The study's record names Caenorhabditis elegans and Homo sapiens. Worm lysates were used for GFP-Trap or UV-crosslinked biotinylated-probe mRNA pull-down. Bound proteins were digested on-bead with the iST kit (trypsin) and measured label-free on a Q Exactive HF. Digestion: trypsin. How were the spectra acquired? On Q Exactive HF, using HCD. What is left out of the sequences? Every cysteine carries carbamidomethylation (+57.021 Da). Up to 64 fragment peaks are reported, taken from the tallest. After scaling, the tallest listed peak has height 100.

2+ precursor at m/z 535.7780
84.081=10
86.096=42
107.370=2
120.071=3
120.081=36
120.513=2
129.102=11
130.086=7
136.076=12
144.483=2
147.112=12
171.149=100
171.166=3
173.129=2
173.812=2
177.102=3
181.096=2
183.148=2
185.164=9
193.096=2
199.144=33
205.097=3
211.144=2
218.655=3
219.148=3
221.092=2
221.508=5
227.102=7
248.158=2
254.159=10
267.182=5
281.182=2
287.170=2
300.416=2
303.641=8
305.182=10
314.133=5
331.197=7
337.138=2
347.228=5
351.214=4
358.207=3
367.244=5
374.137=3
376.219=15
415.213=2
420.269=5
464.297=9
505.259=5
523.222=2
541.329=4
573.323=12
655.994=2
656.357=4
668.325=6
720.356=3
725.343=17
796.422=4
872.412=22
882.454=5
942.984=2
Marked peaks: y1 +K = 147.112, y2 +T = 248.158, y3 +G = 305.182, y4 +A = 376.219, y5 +E = 505.259, y6 +Y = 668.325, y7 +G = 725.343, y8 +F = 872.412, b2 +VV = 199.144, y1-H2O = 129.102, y1-NH3 = 130.086, y3-H2O = 287.170, y4-H2O = 358.207, a2 = 171.149, int FG-CO = 177.102, int GY-CO = 193.096, int FG = 205.097, int GY = 221.092, K-NH3 immonium = 84.081, F immonium = 120.081, Y immonium = 136.076
Candidates, best first:
1. VVFGYEAGTK [secure]
Modifications: none
Formula: C50H75N11O15
Calculated mass: 1069.5444 Da
Share of listed intensity explained: 60%
Bonds covered: 8 of 9
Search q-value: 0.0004
Protein: Complex I assembly factor TMEM126B, mitochondrial (TMEM126B, Q8IUX1)
Location: 2-11
Taxon: Homo sapiens
Observed mass: 1069.541 Da
Order taken from the database: none